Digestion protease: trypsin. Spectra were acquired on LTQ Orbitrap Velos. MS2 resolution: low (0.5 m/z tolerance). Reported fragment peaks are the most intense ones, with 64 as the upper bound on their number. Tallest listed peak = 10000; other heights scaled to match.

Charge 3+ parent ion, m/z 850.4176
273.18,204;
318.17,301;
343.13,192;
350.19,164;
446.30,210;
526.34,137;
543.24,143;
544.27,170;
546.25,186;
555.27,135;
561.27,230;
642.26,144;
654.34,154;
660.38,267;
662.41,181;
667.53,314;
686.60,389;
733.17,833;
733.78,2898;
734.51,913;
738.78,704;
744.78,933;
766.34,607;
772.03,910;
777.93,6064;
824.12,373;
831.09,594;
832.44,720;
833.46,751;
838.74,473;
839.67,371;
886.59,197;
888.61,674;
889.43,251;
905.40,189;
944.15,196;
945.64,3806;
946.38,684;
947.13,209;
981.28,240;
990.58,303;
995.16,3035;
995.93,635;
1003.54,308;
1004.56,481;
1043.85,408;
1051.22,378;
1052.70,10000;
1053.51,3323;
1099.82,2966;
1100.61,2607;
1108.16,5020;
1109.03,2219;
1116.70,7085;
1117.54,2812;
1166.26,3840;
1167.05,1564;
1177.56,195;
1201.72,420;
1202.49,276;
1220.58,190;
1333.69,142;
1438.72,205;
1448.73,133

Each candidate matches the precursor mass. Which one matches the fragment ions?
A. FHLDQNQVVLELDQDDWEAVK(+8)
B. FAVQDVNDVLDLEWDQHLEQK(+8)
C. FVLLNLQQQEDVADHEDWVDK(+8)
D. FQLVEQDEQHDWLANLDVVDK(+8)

Pick B, FAVQDVNDVLDLEWDQHLEQK(+8).

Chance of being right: 99%
What each peak is:
318.17,b3
446.30,b4
561.27,b5
660.38,b6
667.53,y10 2+
744.78,y18 3+
777.93,y19 3+
831.09,y13 2+
945.64,y15 2+
995.16,y16 2+
1052.70,y17 2+
1116.70,y18 2+
1166.26,y19 2+
1201.72,y20 2+
1333.69,y10
1448.73,y11